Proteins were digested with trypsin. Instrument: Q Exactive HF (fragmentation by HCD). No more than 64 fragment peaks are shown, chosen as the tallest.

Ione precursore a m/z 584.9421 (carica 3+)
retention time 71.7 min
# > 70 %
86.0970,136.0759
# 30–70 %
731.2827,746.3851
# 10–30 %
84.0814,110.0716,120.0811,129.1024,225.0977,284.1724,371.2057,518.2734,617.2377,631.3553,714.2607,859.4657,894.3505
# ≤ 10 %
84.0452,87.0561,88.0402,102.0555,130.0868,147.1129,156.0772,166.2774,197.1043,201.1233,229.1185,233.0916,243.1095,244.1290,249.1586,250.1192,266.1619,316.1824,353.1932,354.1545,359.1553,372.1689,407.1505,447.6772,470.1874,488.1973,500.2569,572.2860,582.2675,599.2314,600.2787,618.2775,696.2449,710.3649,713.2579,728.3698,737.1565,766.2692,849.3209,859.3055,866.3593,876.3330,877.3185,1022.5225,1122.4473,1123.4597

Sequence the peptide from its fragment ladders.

The 3+ precursor at m/z 584.9421 corresponds to a neutral mass of 1751.804 Da.

Reading the y ions from the C-terminus, with water plus a proton (19.018) as the start:
y1 147.1129: +128.0951 = K
y2 284.1724: +137.0595 = H
y3 371.2057: +87.0333 = S
y4 518.2734: +147.0677 = F
y5 631.3553: +113.0819 = L/I
y6 746.3851: +115.0298 = D
y7 859.4657: +113.0806 = L/I
y8 1022.5225: +163.0568 = Y
From the last y ion up to MH+: 730.29 = a gap, left open

From a start of one proton (1.007), the b ions read from the N-terminal end:
b2 244.1290: +243.1217 = a gap that may be D + K, or R + S (this step gives no order)
b3 359.1553: +115.0263 = D
b4 488.1973: +129.0420 = E
b5 617.2377: +129.0404 = E
b6 731.2827: +114.0450 = N
b7 894.3505: +163.0678 = Y
b9 1122.4473: +228.0968 = a gap that may be D + L/I, or E + V, or M + P, or N + N (this step gives no order)

So far the sequence reads [gap 243.1217]DEENYLDLFSHK, with masses in place of the unread parts. I and L are not distinguished.

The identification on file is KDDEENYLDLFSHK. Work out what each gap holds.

- KD: calculated 243.122, observed 243.1217
Whole peptide: calculated 1751.800 Da, measured 1751.804.

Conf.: 99%
Peak assignments: 147.1129 -> y1+; 284.1724 -> y2+; 371.2057 -> y3+; 518.2734 -> y4+; 631.3553 -> y5+; 316.1824 -> y5++; 746.3851 -> y6+; 859.4657 -> y7+; 1022.5225 -> y8+; 244.1290 -> b2+; 359.1553 -> b3+; 488.1973 -> b4+; 617.2377 -> b5+; 731.2827 -> b6+; 894.3505 -> b7+; 447.6772 -> b7++; 1122.4473 -> b9+; 618.2775 -> b10++; 129.1024 -> y1-H2O+; 130.0868 -> y1-NH3+; 266.1619 -> y2-H2O+; 353.1932 -> y3-H2O+; 500.2569 -> y4-H2O+; 728.3698 -> y6-H2O+; 470.1874 -> b4-H2O+; 599.2314 -> b5-H2O+; 714.2607 -> b6-NH3+; 876.3330 -> b7-H2O+; 877.3185 -> b7-NH3+; 197.1043 -> internal-SH-CO; 201.1233 -> internal-LD-CO; 225.0977 -> internal-SH; 229.1185 -> internal-LD; 354.1545 -> internal-FSH-H2O; 372.1689 -> internal-FSH; 84.0452 -> imm E-H2O; 84.0814 -> imm K-NH3; 86.0970 -> imm L/I; 87.0561 -> imm N; 88.0402 -> imm D; 102.0555 -> imm E; 110.0716 -> imm H; 120.0811 -> imm F; 136.0759 -> imm Y; 1123.4597 -> b9+ iso1